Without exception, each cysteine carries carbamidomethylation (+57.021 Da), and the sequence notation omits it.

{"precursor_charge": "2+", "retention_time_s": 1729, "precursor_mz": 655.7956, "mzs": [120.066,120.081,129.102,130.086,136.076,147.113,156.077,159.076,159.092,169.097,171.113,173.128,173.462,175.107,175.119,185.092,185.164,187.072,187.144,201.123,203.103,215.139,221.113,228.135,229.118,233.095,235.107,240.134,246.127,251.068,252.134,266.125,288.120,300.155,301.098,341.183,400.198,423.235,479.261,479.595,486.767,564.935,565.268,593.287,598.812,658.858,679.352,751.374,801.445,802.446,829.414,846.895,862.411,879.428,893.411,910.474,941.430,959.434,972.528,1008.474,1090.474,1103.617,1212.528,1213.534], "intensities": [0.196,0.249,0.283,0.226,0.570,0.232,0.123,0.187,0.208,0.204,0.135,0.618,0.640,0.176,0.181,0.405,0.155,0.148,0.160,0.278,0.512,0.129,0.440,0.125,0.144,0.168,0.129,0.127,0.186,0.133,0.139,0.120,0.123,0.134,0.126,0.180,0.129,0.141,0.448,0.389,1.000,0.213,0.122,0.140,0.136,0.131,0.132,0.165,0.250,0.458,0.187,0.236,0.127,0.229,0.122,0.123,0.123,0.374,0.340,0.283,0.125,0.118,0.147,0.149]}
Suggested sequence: YVHQTSWGMTT [65%]
Precursor neutral mass: 1309.577 Da
Peak annotations: 120.066: y1, 221.113: y2, 400.198: b3, 959.434: b8, 1090.474: b9, 203.103: y2-18, 941.430: b8-18, 136.076: Imm-Y, 159.092: Imm-W

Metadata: Enzymatic digestion was performed using trypsin. Spectra were acquired by HCD fragmentation; the instrument was Orbitrap Fusion.